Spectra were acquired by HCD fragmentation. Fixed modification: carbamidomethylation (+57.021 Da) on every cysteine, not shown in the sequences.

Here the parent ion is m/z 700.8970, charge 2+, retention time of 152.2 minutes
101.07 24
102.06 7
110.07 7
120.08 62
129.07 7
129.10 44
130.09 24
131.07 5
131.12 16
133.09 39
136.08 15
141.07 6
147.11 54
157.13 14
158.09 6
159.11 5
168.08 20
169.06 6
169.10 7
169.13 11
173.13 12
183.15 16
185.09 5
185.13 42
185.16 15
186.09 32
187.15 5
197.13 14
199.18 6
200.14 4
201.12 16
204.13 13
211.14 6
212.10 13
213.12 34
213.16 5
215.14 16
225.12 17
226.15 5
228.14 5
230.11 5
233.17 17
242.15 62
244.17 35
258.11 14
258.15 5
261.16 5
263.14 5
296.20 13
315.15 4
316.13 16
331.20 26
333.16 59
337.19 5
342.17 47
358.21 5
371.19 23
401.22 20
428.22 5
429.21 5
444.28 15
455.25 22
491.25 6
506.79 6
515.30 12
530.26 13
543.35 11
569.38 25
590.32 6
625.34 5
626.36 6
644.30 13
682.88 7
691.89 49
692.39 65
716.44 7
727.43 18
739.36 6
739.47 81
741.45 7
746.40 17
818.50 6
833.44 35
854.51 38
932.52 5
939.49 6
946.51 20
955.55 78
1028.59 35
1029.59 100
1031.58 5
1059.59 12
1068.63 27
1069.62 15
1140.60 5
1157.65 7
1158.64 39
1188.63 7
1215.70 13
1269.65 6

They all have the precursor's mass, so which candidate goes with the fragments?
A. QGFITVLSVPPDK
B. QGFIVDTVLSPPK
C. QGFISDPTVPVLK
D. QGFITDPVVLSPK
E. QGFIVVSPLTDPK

Answer: D, QGFITDPVVLSPK. For the b and y ions, the match counts are 7 for A, 8 for B, 6 for C, 12 for D and 7 for E.

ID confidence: 90%
What each peak is:
- 739.47: y7
- 955.55: y9
- 692.39: prec-H2O 2+ isotope
- 120.08: imm. F
- 333.16: b3
- 147.11: y1
- 691.89: prec-H2O 2+
- 129.10: y1-H2O
- 854.51: y8
- 244.17: y2
- 186.09: b2
- 1068.63: y10
- 331.20: y3
- 130.09: y1-NH3
- 101.07: a1
- 168.08: b2-H2O
- 233.17: int(FI-CO)
- 316.13: b3-NH3
- 201.12: int(LS)
- 215.14: int(IT)
- 185.16: int(VL-CO)
- 444.28: y4
- 197.13: int(PV)
- 644.30: b6-H2O
- 530.26: b5-NH3
- 296.20: int(PVV)
- 1215.70: y11
- 173.13: int(LS-CO)
- 169.13: int(PV-CO)
- 543.35: y5
- 939.49: b9-H2O
- 169.06: b2-NH3
- 158.09: a2
- 1140.60: b11-NH3
- 226.15: y2-H2O
- 213.16: int(VL)
- 185.09: int(SP)
- 187.15: int(IT-CO)
- 261.16: int(FI)
- 429.21: b4-NH3
- 315.15: b3-H2O